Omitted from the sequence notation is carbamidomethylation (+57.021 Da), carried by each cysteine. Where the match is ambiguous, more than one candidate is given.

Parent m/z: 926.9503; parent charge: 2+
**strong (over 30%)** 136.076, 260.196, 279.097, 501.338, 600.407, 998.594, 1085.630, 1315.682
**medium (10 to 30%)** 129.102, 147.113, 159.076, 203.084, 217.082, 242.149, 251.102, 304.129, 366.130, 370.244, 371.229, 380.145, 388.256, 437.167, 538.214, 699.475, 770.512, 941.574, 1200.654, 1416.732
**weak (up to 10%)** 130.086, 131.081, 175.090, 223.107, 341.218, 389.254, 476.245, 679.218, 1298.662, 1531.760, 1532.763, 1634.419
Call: ASYDTN[Deamidated]DSGGNAVVLQLK
ID confidence: almost certain
Modifications: deamidation on N6
Matched intensity: 93%
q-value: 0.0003
Protein match: Complement C1q-like protein 4 (LOC115589657, A0A671W0R3)
Protein's organism: Sparus aurata
Measured neutral mass: 1851.886 Da
Order taken from the database: A1-S2, G10-N11
Marked peaks: 147.113 = y1; 260.196 = y2; 388.256 = y3; 501.338 = y4; 600.407 = y5; 699.475 = y6; 770.512 = y7; 941.574 = y9; 998.594 = y10; 1085.630 = y11; 1200.654 = y12; 1315.682 = y13; 1416.732 = y14; 1531.760 = y15; 159.076 = b2; 437.167 = b4; 538.214 = b5; 129.102 = y1-18; 130.086 = y1-17; 370.244 = y3-18; 371.229 = y3-17; 1298.662 = y13-17; 304.129 = b3-18; 131.081 = a2; 217.082 = internal DT; 223.107 = internal SY-28; 242.149 = internal LQ; 251.102 = internal SY; 279.097 = internal YD; 341.218 = internal VLQ; 366.130 = internal SYD; 380.145 = internal YDT; 136.076 = Imm-Y; 1532.763 = y15 iso1

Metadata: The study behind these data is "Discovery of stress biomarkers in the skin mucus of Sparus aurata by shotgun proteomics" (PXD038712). Taxon: Sparus aurata. Experimental condition: material: skin mucus; treatment: hypoxia. Enzyme used for proteolysis: trypsin. Data were collected on Q Exactive.